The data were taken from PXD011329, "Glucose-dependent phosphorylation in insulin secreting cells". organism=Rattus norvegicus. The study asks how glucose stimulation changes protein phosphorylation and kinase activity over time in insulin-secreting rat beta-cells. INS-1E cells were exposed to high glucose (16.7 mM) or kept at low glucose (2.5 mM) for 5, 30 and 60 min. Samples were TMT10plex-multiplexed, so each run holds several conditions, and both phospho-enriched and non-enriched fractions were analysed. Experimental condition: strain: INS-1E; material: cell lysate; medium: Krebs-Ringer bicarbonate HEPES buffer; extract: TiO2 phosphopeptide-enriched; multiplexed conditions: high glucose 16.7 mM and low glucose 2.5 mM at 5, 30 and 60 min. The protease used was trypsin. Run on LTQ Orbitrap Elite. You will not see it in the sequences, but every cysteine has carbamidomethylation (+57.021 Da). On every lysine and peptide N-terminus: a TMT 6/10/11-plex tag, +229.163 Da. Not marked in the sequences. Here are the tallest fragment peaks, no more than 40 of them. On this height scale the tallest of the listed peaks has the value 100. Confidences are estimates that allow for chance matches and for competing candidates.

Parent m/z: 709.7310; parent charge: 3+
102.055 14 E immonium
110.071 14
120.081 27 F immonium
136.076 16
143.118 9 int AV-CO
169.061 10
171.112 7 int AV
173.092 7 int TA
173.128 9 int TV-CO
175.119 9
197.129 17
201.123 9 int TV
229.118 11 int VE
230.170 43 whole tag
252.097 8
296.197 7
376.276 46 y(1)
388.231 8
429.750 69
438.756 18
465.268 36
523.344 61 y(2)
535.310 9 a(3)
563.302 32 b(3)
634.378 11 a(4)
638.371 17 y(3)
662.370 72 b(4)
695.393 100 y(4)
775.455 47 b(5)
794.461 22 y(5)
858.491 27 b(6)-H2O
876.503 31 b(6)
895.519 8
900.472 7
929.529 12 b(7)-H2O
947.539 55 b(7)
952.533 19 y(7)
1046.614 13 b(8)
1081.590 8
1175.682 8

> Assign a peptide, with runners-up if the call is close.
EGFVLTAVEGTVGDFK - firm, 99%

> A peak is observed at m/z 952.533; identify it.
The peak at m/z 952.533 is the ion y(7), which here means the last 7 residues (GTVGDFK), charge 1+.

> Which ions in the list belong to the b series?
b3, b4, b5, b6, b7 and b8.

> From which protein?
Nodal modulator 1 (Nomo1, D3ZSA9), residues 848 to 863.